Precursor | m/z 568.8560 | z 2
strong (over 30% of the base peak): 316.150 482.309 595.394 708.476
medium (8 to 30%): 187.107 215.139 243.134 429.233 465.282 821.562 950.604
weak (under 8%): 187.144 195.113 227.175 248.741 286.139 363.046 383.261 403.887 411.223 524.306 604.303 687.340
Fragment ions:
m/z 482.309: y4
m/z 595.394: y5
m/z 708.476: y6
m/z 821.562: y7
m/z 950.604: y8
m/z 187.107: b2
m/z 316.150: b3
m/z 429.233: b4
m/z 465.282: y4-NH3
m/z 411.223: b4-H2O
m/z 524.306: b5-H2O
m/z 195.113: PP internal
m/z 215.139: EL-CO internal
m/z 227.175: LL internal
m/z 243.134: EL internal
Interpretation: SVELLIPPLR
ID confidence: confident, 99%
Close rivals: none close
Modified residues: none | Formula: C53H93N13O14 | Calculated monoisotopic mass: 1135.6965 Da | Error: +0.8 ppm | Explained intensity: 90% | Bonds covered: 5 of 9 | Taxon: Chlorobaculum tepidum | Observed mass: 1135.697 Da | Order taken from the database: S1-V2, P7-R10

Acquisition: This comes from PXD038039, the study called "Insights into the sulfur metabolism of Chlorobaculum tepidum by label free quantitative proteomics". Sample species: Chlorobaculum tepidum TLS. The sample: material: extracellular sulfur globules; time: 40 hours post incubation. The protein sample was treated with trypsin for digestion. Fragmentation used: HCD.